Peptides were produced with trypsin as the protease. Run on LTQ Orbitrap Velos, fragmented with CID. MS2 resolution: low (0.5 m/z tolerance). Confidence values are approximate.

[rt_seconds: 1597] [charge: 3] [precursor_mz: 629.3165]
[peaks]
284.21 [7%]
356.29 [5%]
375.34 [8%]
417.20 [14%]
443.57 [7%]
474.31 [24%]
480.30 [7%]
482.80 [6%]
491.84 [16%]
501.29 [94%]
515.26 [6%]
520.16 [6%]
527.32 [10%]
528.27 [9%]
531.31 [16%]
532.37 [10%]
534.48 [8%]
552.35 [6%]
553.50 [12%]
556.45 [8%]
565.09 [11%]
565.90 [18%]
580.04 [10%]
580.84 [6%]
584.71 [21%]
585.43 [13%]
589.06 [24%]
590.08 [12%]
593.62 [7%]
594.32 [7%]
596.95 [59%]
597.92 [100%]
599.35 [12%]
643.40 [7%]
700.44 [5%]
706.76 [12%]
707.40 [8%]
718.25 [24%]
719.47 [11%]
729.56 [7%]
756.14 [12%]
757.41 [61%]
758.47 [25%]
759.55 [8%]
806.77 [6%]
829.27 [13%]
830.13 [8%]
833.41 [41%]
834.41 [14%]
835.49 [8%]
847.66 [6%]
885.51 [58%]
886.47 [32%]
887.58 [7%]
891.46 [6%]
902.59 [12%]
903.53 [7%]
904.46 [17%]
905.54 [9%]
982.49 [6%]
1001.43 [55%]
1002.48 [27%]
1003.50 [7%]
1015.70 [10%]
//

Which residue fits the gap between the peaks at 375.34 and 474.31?
The two peaks differ by 98.97; this matches valine (V), residue mass 99.07.

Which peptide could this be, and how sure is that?
FLRNPEKPADEDVAER [99%]

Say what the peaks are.
y3 at 375.34 | b3 or y7^2+ at 417.20 | y4 at 474.31 | b8-H2O^2+ at 482.80 | b8^2+ at 491.84 | y9^2+ at 501.29 | b9^2+ at 527.32 | b4 at 531.31 | y10-H2O^2+ at 556.45 | b10^2+ at 584.71 | b12^2+ at 706.76 | y6 at 718.25 | b6 at 757.41 | b6 M+1 at 758.47 | y7 at 833.41 | y7 M+1 at 834.41 | b7 at 885.51 | b7 M+1 at 886.47 | y8 at 904.46 | y8 M+1 at 905.54 | b8 at 982.49 | y9 at 1001.43 | y9 M+1 at 1002.48

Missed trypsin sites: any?
Count: 1. Location: after R3.

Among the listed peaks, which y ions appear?
y3, y4, y6, y7, y8 and y9.

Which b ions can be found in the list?
b4, b6, b7, b8, b9, b10 and b12.

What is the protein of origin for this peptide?
Dynein regulatory complex subunit 7 (DRC7, F1RF34), residues 593 to 608 (other genes whose proteins hold it: 7).